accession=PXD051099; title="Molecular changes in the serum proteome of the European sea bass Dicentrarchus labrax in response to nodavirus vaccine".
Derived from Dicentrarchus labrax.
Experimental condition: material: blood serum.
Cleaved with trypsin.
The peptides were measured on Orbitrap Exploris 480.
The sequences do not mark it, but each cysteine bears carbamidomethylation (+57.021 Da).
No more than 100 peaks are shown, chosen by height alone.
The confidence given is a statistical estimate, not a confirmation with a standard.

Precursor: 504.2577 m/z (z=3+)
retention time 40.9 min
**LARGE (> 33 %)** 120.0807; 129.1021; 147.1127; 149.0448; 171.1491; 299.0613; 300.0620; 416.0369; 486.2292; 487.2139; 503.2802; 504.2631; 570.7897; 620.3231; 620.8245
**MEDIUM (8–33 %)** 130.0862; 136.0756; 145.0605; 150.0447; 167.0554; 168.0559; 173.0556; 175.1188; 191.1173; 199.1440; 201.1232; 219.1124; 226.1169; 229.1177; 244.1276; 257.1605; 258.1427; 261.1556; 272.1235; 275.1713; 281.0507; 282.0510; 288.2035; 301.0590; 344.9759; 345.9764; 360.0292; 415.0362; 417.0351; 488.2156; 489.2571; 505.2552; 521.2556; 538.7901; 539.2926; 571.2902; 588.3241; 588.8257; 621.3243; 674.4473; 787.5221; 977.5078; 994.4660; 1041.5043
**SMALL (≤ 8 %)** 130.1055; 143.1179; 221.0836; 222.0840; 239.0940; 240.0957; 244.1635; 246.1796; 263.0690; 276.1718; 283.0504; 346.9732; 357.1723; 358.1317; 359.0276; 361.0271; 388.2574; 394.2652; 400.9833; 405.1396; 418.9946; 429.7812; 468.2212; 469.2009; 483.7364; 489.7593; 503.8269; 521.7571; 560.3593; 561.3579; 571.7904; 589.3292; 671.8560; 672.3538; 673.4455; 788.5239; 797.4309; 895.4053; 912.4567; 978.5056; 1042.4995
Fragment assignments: y1 +K at 147.1127; y2 +V at 246.1796; y7 at 912.4567; y8 +E at 1041.5043; y8++ at 521.2556; y9++ +V at 570.7897; y10++ +V at 620.3231; b2 +DG at 173.0556; b3 +V at 272.1235; y1-H2O at 129.1021; y1-NH3 at 130.0862; y8-CH4SO at 977.5078; y8-CH4SO++ at 489.2571; y9-CH4SO++ at 538.7901; y10-CH4SO++ at 588.3241; a2 at 145.0605; a3 at 244.1276; immonium F at 120.0807; y1-H2O isotope at 130.1055; y8-CH4SO++ isotope at 489.7593; y8++ isotope at 521.7571; y9-CH4SO++ isotope at 539.2926; y9++ isotope at 571.2902; y9++ 2nd isotope at 571.7904; y10-CH4SO++ isotope at 588.8257; y10-CH4SO++ 2nd isotope at 589.3292; y10++ isotope at 620.8245; y10++ 2nd isotope at 621.3243; y8-CH4SO isotope at 978.5056; y8 isotope at 1042.4995
Proposed peptides:
1) DGVVVETDRM(ox)FVK (0.99)
PTMs: oxidation on M10 | Chemical formula: C65H107N17O22S | Theoretical neutral mass: 1509.7497 Da | Precursor mass error: +1.0 ppm | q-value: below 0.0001 | From protein: Sushi domain-containing protein (LOC127362481, A0A8P4GD71) | Measured neutral mass: 1509.751 Da | Order taken from the database: D1-G2, T7-F11